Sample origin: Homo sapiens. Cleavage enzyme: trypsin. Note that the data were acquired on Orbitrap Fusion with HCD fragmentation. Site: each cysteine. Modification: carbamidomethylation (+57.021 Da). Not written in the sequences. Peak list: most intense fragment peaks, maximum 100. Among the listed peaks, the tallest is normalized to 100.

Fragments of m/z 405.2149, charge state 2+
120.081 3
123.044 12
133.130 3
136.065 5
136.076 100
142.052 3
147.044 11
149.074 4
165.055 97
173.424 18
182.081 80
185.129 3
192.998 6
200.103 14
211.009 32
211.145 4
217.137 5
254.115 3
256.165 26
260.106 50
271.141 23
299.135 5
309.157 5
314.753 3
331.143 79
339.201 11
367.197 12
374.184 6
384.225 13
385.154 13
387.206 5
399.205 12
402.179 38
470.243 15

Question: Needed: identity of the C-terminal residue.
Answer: Tyrosine [Y].

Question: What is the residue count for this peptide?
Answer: A total of 7 residues.

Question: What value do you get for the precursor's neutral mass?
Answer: Subtract 1.00728 from the m/z and multiply the result by 2: 808.415 Da.

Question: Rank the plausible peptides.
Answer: MQAALLY
Estimated confidence: good, 85%
Next best: other [speculative, 15%]

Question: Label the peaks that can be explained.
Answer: 136.076 Y immonium | 182.081 y1 | 185.129 internal AL | 200.103 internal QA | 256.165 internal AAL | 260.106 b2 | 271.141 internal QAA | 331.143 b3 | 374.184 a4 | 384.225 internal QAAL | 385.154 b4-NH3 | 402.179 b4

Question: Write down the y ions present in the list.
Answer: y1.

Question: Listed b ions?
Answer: b2, b3 and b4.

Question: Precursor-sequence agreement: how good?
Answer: Error -0.1 ppm vs. calculated m/z 405.2149.